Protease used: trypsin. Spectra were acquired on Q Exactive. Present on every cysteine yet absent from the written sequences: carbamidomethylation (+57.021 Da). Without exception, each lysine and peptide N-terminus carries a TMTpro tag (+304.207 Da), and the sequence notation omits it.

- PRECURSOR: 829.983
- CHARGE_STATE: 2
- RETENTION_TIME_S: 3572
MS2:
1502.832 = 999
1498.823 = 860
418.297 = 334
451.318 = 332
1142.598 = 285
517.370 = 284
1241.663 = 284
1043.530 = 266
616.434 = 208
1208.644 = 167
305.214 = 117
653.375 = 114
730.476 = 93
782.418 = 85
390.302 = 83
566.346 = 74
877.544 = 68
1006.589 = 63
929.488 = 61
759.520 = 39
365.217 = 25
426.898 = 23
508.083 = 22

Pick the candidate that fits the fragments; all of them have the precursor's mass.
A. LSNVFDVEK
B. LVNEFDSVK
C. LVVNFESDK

Choose C, LVVNFESDK.

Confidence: 0.99
Interpreted peaks:
| m/z | ion |
|---|---|
| 305.21 | tag ion |
| 390.30 | a1 |
| 418.30 | b1 |
| 451.32 | y1 |
| 517.37 | b2 |
| 566.35 | y2 |
| 616.43 | b3 |
| 653.38 | y3 |
| 730.48 | b4 |
| 782.42 | y4 |
| 877.54 | b5 |
| 929.49 | y5 |
| 1006.59 | b6 |
| 1043.53 | y6 |
| 1142.60 | y7 |
| 1208.64 | b8 |
| 1241.66 | y8 |